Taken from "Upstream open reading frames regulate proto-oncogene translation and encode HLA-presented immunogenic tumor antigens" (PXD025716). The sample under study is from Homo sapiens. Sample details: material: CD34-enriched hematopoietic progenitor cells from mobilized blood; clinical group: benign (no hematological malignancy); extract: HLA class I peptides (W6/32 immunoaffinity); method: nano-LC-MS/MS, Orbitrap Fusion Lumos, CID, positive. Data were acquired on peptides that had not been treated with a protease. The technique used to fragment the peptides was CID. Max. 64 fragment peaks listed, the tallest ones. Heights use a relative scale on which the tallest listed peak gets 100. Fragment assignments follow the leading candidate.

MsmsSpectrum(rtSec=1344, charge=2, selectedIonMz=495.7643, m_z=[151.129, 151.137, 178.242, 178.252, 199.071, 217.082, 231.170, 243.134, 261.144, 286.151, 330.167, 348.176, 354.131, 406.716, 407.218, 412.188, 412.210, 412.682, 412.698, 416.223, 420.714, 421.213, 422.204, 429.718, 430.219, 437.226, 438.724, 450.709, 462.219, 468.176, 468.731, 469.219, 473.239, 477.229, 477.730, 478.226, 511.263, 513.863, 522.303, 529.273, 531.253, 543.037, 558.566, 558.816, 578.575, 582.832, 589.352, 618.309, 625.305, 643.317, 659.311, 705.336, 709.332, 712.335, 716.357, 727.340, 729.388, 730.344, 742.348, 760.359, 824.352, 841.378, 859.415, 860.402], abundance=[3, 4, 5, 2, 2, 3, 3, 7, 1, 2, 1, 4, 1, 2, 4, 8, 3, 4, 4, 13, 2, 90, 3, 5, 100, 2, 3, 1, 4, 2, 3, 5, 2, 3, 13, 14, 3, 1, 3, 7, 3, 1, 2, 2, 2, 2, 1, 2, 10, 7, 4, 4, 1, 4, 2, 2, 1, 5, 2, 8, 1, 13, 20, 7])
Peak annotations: 199.071 = TD-H2O internal; 217.082 = TD internal; 231.170 = y(2); 416.223 = b(4); 421.213 = b(8)-H2O^2+; 430.219 = b(8)^2+; 531.253 = b(5); 659.311 = b(6); 742.348 = b(7)-H2O; 760.359 = b(7)
Rank 1: ARSTDQTVL (99%)
PTMs: none; Mass error: -0.1 ppm; Matched intensity: 51%; Bond coverage: 5 of 8; Source protein: Ran-binding protein 9 (RANBP9, Q96S59); Location: 390-398; Species: Homo sapiens; Residues the ladder does not order: A1-T4
Likely also present: ERSGVNSEL, 2+, precursor 495.75. Ions: 261.144 = y(2); 286.151 = b(2); 348.176 = y(3); 462.219 = y(4); 529.273 = b(5); 618.309 = y(6); 643.317 = b(6); 705.336 = y(7); 730.344 = b(7)